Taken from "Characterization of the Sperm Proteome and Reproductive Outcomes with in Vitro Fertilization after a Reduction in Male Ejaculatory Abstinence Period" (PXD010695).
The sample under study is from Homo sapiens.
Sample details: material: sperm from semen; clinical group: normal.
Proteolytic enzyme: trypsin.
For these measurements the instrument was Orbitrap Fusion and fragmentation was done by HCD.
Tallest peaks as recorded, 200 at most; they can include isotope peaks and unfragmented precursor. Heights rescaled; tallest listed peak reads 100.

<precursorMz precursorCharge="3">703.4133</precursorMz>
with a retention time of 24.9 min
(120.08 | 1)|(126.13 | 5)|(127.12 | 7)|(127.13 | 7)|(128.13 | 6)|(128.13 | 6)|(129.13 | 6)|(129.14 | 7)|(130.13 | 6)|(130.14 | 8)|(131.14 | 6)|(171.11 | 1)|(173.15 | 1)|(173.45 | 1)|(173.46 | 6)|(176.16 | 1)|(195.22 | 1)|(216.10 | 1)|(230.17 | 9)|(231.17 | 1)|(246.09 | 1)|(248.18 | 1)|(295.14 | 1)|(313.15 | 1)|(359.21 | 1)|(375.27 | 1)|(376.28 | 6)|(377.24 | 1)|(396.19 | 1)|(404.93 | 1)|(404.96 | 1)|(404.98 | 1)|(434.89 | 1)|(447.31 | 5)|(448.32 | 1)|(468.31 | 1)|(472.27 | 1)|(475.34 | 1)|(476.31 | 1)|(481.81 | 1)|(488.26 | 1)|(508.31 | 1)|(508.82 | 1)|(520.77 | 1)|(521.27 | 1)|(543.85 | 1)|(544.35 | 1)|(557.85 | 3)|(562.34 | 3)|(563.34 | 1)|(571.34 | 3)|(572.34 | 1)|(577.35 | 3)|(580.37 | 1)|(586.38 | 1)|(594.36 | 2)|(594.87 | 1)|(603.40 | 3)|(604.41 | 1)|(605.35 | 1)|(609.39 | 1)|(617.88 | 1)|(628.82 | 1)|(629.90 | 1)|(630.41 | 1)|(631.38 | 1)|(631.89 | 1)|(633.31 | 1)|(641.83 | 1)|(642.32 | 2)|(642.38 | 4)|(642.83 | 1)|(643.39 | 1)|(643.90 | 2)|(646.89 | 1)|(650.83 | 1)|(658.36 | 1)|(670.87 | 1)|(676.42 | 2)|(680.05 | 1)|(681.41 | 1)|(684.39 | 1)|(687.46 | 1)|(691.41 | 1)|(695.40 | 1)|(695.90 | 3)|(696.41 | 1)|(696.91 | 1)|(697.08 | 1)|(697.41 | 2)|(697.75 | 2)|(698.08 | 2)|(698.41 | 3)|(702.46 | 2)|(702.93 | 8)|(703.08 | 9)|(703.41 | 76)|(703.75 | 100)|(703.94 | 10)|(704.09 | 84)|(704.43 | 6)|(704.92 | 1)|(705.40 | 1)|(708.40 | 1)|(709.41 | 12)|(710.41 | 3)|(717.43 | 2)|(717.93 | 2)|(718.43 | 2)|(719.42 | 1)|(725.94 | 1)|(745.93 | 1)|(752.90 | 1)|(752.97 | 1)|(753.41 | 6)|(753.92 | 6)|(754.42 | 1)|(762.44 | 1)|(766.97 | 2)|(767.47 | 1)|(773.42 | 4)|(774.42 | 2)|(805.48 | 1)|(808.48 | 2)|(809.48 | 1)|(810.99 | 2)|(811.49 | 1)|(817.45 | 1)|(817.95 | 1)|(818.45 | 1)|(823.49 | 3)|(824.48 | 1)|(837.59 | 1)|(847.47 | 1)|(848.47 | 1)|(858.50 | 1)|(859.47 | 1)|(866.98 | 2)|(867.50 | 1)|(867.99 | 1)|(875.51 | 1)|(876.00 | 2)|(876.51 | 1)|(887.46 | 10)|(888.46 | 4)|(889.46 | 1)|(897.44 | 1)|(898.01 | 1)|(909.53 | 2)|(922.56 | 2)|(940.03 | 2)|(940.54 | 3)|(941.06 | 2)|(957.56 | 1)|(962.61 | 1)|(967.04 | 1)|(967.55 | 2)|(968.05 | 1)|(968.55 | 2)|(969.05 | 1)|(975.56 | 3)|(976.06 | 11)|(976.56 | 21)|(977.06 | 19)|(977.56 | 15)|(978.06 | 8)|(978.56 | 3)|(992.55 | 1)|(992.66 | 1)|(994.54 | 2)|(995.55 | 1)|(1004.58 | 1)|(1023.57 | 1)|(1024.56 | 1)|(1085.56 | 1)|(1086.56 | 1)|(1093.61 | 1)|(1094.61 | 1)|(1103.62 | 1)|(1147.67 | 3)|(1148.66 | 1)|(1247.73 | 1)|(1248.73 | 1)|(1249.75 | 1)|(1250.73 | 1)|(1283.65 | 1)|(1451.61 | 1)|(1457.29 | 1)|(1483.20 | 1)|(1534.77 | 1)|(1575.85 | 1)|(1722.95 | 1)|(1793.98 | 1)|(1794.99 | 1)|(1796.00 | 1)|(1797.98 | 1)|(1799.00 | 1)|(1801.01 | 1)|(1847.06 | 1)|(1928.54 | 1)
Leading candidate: [+229.1629]-EEGIK[+229.1629]VFEDQVK[+229.1629]
Certainty: 0.99
Mods: a TMT 6/10/11-plex tag on the N-terminus, a TMT 6/10/11-plex tag on K5 and a TMT 6/10/11-plex tag on K12
Species: Homo sapiens
Measured neutral mass: 2107.218 Da
Residues whose order the peaks leave open: G3-I4
Fragment ions:
120.08,Imm-F
126.13,tag reporter
127.12,tag reporter
127.13,tag reporter
128.13,tag reporter
128.13,tag reporter
129.13,tag reporter
129.14,tag reporter
130.13,tag reporter
130.14,tag reporter
131.14,tag reporter
230.17,whole tag
231.17,whole tag 13C
359.21,b1
376.28,y1
475.34,y2
488.26,b2
508.31,b5++
508.82,b5++ 13C
557.85,b6++
586.38,y3-NH3
603.40,y3
604.41,y3 13C
631.38,b7++
631.89,b7++ 13C
658.36,b4
695.90,b8++
696.41,b8++ 13C
696.91,b8++ 13C2
697.41,prec-H2O+++
697.75,prec-H2O+++ 13C
698.08,prec-H2O+++ 13C2
698.41,prec-H2O+++ 13C3
703.41,prec+++
703.75,prec+++ 13C
704.09,prec+++ 13C2
704.43,prec+++ 13C3
717.43,y8-NH3++
717.93,y8-NH3++ 13C
725.94,y8++
753.41,b9++
753.92,b9++ 13C
754.42,b9++ 13C2
810.99,y10++
811.49,y10++ 13C
817.45,b10++
847.47,y5
866.98,b11++
875.51,y11++
994.54,y6
995.55,y6 13C
1093.61,y7
1094.61,y7 13C
Probably mixed in: [+229.1629]-FVEK[+229.1629]PQVFVSNK[+229.1629], 3+, precursor 703.76. Ions: b2 476.31, y3 577.35, b3 605.35, y4 676.42, y5 823.49, y6 922.56, b4 962.61, y8 1147.67